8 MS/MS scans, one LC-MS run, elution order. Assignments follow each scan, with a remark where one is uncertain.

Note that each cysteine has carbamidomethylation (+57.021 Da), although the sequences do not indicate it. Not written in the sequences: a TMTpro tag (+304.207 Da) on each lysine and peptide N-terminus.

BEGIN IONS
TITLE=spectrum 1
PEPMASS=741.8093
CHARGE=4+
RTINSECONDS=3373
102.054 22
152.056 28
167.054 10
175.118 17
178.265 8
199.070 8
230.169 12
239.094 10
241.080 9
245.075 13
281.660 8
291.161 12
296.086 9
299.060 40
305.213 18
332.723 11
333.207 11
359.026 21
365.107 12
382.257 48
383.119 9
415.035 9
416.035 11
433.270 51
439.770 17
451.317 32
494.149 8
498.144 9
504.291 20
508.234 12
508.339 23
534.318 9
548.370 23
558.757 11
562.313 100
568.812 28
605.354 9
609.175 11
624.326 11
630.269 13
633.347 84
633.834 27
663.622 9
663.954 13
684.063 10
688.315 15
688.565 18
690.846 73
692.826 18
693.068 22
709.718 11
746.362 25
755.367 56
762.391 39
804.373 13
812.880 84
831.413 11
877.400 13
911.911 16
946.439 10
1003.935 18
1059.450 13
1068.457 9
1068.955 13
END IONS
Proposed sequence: QEAES(ph)DS(ph)EDEDEEEDVGKR (prob. 95%)
Calculated monoisotopic mass: 2963.2091 Da; Intensity explained: 58%
Peak identities: 102.054 is E immonium | 175.118 is y(1) | 245.075 is int. ED | 305.213 is whole tag | 332.723 is y(3)²⁺ | 382.257 is y(4)²⁺ | 433.270 is b(1) | 439.770 is y(5)²⁺ | 504.291 is y(6)²⁺ | 534.318 is a(2) | 562.313 is b(2) | 568.812 is y(7)²⁺ | 605.354 is a(3) | 624.326 is y(8)-H2O²⁺ | 633.347 is b(3) | 690.846 is y(9)²⁺ | 746.362 is y(10)-H2O²⁺ | 755.367 is y(10)²⁺ | 762.391 is b(4) | 804.373 is y(11)-NH3²⁺ | 812.880 is y(11)²⁺ | 831.413 is b(5)-H3PO4 | 877.400 is y(12)²⁺ | 911.911 is y(13)-H3PO4²⁺ | 946.439 is b(6)-H3PO4

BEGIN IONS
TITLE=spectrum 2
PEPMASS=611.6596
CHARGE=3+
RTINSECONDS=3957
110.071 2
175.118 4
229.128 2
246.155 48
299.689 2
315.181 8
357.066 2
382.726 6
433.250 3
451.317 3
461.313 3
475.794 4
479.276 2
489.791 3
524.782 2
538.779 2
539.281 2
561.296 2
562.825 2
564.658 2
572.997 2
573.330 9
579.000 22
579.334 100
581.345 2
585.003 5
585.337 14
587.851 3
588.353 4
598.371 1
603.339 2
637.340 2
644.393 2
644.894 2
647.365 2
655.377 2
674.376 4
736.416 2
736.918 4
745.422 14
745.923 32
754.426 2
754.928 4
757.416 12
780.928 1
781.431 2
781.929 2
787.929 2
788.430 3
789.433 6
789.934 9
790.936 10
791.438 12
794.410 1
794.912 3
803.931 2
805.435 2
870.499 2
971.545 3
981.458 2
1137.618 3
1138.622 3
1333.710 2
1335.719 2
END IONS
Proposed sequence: RHPS(ph)TLPVISDAR (prob. 99%)
Calculated monoisotopic mass: 1831.9630 Da; Intensity explained: 36%
Peak identities: 110.071 is H immonium | 175.118 is y(1) | 229.128 is y(2)-NH3 | 246.155 is y(2) | 299.689 is b(2)²⁺ | 382.726 is b(4)-H3PO4²⁺ | 433.250 is b(5)-H3PO4²⁺ | 461.313 is b(1) | 489.791 is b(6)-H3PO4²⁺ | 538.779 is b(6)²⁺ | 539.281 is b(6)²⁺ M+1 | 561.296 is y(5) | 579.000 is p-H3PO4³⁺ | 581.345 is b(2)-NH3 | 587.851 is b(8)-H3PO4²⁺ | 588.353 is b(8)-H3PO4²⁺ M+1 | 598.371 is b(2) | 644.393 is b(9)-H3PO4²⁺ | 644.894 is b(9)-H3PO4²⁺ M+1 | 745.422 is b(11)-H3PO4²⁺ | 757.416 is y(7) | 794.410 is b(11)²⁺ | 870.499 is y(8) | 971.545 is y(9) | 1137.618 is y(11)-H3PO4 | 1138.622 is y(11)-H3PO4 M+1

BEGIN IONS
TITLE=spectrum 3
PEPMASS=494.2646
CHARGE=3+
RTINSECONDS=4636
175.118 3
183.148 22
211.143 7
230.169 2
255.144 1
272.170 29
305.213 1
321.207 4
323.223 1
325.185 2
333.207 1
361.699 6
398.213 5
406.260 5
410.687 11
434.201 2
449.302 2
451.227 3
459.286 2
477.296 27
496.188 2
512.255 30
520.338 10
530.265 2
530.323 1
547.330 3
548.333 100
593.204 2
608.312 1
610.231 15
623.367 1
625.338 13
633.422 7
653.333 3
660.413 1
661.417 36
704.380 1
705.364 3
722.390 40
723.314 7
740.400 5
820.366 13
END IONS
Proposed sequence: TAAIPINGS(ph)PR (prob. 98%)
Calculated monoisotopic mass: 1479.7771 Da; Intensity explained: 92%
Peak identities: 175.118 is y(1) | 183.148 is int. IP-CO | 211.143 is int. IP | 255.144 is y(2)-NH3 | 272.170 is y(2) | 305.213 is whole tag | 325.185 is int. PIN | 361.699 is y(7)-H3PO4²⁺ | 398.213 is y(4)-H3PO4 | 406.260 is b(1) | 410.687 is y(7)²⁺ | 449.302 is a(2) | 459.286 is b(2)-H2O | 477.296 is b(2) | 496.188 is y(4) | 512.255 is y(5)-H3PO4 | 520.338 is a(3) | 530.323 is b(3)-H2O | 548.333 is b(3) | 593.204 is y(5)-NH3 | 610.231 is y(5) | 625.338 is y(6)-H3PO4 | 633.422 is a(4) | 661.417 is b(4) | 722.390 is y(7)-H3PO4 | 723.314 is y(6) | 820.366 is y(7)

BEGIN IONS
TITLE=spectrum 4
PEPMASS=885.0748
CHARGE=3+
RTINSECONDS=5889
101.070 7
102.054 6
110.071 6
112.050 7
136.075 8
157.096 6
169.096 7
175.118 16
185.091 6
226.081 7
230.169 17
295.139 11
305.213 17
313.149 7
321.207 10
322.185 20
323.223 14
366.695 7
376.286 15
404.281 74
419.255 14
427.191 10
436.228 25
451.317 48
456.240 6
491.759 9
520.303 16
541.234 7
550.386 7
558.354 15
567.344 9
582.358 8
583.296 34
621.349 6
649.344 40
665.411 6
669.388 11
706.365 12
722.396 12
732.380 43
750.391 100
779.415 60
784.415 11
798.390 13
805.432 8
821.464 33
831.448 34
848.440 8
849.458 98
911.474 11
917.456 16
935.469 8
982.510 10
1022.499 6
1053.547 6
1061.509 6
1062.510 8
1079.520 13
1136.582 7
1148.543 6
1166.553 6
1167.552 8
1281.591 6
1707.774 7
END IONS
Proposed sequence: NTETVPSQNNSGSSS(ph)PVFNFR (prob. 95%)
Calculated monoisotopic mass: 2652.2142 Da; Intensity explained: 62%
Peak identities: 101.070 is Q immonium | 102.054 is E immonium | 157.096 is int. PS-CO | 175.118 is y(1) | 185.091 is int. PS | 295.139 is int. PSQ-H2O | 305.213 is whole tag | 313.149 is int. PSQ | 322.185 is y(2) | 419.255 is b(1) | 427.191 is int. PSQN | 436.228 is y(3) | 520.303 is b(2) | 541.234 is int. PSQNN | 583.296 is y(4) | 621.349 is a(3) | 649.344 is b(3) | 722.396 is a(4) | 732.380 is b(4)-H2O | 750.391 is b(4) | 779.415 is y(6) | 821.464 is a(5) | 831.448 is b(5)-H2O | 848.440 is y(7)-H3PO4 | 849.458 is b(5) | 935.469 is y(8)-H3PO4 | 1022.499 is y(9)-H3PO4 | 1079.520 is y(10)-H3PO4 | 1166.553 is y(11)-H3PO4 | 1167.552 is y(11)-H3PO4 M+1

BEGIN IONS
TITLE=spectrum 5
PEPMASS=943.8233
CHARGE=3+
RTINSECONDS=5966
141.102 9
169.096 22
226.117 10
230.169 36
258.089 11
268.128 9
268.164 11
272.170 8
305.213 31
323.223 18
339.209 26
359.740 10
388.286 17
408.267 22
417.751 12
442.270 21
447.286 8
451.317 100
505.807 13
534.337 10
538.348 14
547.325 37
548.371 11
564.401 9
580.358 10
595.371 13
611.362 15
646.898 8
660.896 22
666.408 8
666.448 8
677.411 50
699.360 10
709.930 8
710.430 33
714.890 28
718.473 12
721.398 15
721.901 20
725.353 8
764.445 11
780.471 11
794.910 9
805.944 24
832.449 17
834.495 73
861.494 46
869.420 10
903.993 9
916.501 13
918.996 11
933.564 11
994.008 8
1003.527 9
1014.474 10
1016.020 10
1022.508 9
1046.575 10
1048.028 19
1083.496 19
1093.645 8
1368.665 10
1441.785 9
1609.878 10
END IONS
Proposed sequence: LS(ph)ASAAESPVAGGSGGAAAVPAAGSK (prob. 60%); alternatively LSAS(ph)AAESPVAGGSGGAAAVPAAGSK (prob. 25%)
Peak identities (top candidate): 268.164 is int. PVA | 305.213 is whole tag | 417.751 is y(6)²⁺ | 451.317 is y(1) | 538.348 is y(2) | 595.371 is y(3) | 666.408 is y(4) | 725.353 is b(4)-H2O | 834.495 is y(6) | 916.501 is b(7)-H3PO4 | 933.564 is y(7) | 1003.527 is b(8)-H3PO4 | 1014.474 is b(7) | 1083.496 is b(8)-H2O | 1368.665 is b(11)

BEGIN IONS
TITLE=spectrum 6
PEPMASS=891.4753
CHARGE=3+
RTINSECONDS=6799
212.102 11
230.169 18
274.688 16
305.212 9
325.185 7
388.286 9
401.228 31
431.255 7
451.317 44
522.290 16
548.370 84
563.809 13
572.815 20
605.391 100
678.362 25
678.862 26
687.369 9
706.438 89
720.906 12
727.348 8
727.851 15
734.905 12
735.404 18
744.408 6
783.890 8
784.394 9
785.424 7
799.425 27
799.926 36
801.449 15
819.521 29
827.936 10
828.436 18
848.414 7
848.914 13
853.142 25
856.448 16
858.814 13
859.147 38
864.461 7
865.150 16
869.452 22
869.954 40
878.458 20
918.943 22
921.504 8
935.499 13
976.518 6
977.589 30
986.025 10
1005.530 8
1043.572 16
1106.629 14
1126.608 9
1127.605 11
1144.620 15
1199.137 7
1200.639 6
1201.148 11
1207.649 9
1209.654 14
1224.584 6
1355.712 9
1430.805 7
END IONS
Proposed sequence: GS(ph)RVDIETPNLEGTLTGPK (prob. 95%)
Calculated monoisotopic mass: 2671.4079 Da; Intensity explained: 72%
Peak identities: 212.102 is int. PN | 274.688 is y(2)²⁺ | 305.212 is whole tag | 325.185 is int. PNL | 401.228 is b(5)-H3PO4²⁺ | 431.255 is b(2)-H3PO4 | 451.317 is y(1) | 522.290 is b(7)-H3PO4²⁺ | 548.370 is y(2) | 572.815 is b(8)-H3PO4²⁺ | 605.391 is y(3) | 678.362 is b(10)-H3PO4²⁺ | 678.862 is b(10)-H3PO4²⁺ M+1 | 706.438 is y(4) | 727.348 is b(10)²⁺ | 734.905 is b(11)-H3PO4²⁺ | 735.404 is b(11)-H3PO4²⁺ M+1 | 783.890 is b(11)²⁺ | 784.394 is b(4) | 799.425 is b(12)-H3PO4²⁺ | 799.926 is b(12)-H3PO4²⁺ M+1 | 801.449 is b(5)-H3PO4 | 819.521 is y(5) | 827.936 is b(13)-H3PO4²⁺ | 828.436 is b(13)-H3PO4²⁺ M+1 | 848.414 is b(12)²⁺ | 848.914 is b(12)²⁺ M+1 | 858.814 is p-H3PO4³⁺ | 859.147 is p-H3PO4³⁺ M+1 | 878.458 is b(14)-H3PO4²⁺ | 977.589 is y(7) | 986.025 is y(16)-NH3²⁺ | 1043.572 is b(7)-H3PO4 | 1106.629 is y(8) | 1144.620 is b(8)-H3PO4 | 1224.584 is b(8)-H2O | 1355.712 is b(10)-H3PO4 | 1430.805 is y(11)

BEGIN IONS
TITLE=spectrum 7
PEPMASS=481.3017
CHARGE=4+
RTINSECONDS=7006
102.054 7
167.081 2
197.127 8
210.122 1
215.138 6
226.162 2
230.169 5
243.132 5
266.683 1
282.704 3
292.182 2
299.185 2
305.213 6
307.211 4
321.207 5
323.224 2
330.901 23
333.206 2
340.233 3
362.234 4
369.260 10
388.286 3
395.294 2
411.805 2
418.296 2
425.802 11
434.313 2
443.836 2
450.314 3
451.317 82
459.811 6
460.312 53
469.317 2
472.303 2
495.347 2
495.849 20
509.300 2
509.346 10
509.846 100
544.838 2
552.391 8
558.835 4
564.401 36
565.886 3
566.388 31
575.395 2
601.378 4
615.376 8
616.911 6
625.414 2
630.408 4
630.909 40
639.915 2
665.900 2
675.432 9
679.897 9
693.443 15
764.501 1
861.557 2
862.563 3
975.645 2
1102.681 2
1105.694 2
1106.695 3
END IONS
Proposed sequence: KIS(ph)VLEIK (prob. 98%)
Calculated monoisotopic mass: 1921.1835 Da; Intensity explained: 72%
Peak identities: 102.054 is E immonium | 215.138 is int. LE-CO | 226.162 is y(1)²⁺ | 243.132 is int. LE | 282.704 is y(2)²⁺ | 305.213 is whole tag | 369.260 is b(1)²⁺ | 425.802 is b(2)²⁺ | 451.317 is y(1) | 460.312 is b(3)-H3PO4²⁺ | 509.300 is b(3)²⁺ | 509.846 is b(4)-H3PO4²⁺ | 558.835 is b(4)²⁺ | 564.401 is y(2) | 566.388 is b(5)-H3PO4²⁺ | 615.376 is b(5)²⁺ | 630.909 is b(6)-H3PO4²⁺ | 675.432 is y(3)-H2O | 679.897 is b(6)²⁺ | 693.443 is y(3)

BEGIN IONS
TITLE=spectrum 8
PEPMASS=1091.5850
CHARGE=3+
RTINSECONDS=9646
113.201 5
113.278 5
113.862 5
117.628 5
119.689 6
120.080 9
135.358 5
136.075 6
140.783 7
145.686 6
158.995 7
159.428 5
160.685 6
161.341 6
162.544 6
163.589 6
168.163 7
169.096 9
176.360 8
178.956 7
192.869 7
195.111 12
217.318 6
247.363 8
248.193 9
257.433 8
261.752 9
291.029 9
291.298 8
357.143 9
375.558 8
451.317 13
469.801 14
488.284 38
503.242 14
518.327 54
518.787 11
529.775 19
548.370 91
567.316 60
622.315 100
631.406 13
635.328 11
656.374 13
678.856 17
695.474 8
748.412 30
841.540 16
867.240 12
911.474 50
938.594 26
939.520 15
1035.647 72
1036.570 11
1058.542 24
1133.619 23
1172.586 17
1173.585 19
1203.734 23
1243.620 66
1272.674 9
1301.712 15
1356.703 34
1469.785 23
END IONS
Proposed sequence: EGSGLYFNAIISTSNIPAPPPIT(ph)PK (prob. 99%)
Calculated monoisotopic mass: 3271.7391 Da; Intensity explained: 65%
Peak identities: 120.080 is F immonium | 136.075 is Y immonium | 169.096 is int. PA | 195.111 is int. PP | 451.317 is y(1) | 469.801 is y(6)-H3PO4²⁺ | 518.327 is y(7)-H3PO4²⁺ | 518.787 is y(6)²⁺ | 548.370 is y(2) | 567.316 is y(7)²⁺ | 631.406 is y(3)-H3PO4 | 635.328 is b(4) | 748.412 is b(5) | 841.540 is y(5)-H3PO4 | 911.474 is b(6) | 938.594 is y(6)-H3PO4 | 939.520 is y(5) | 1035.647 is y(7)-H3PO4 | 1036.570 is y(6) | 1058.542 is b(7) | 1133.619 is y(7) | 1172.586 is b(8) | 1173.585 is b(8) M+1 | 1203.734 is y(9)-H3PO4 | 1243.620 is b(9) | 1301.712 is y(9) | 1356.703 is b(10) | 1469.785 is b(11)

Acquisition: TMT-labelled peptides enriched for phosphopeptides (pS/pT/pY), fractionated, analysed by LC-MS with a 180 min gradient. Sample details: fraction: 1. The peptides come from proteins digested with trypsin. Acquired with HCD fragmentation.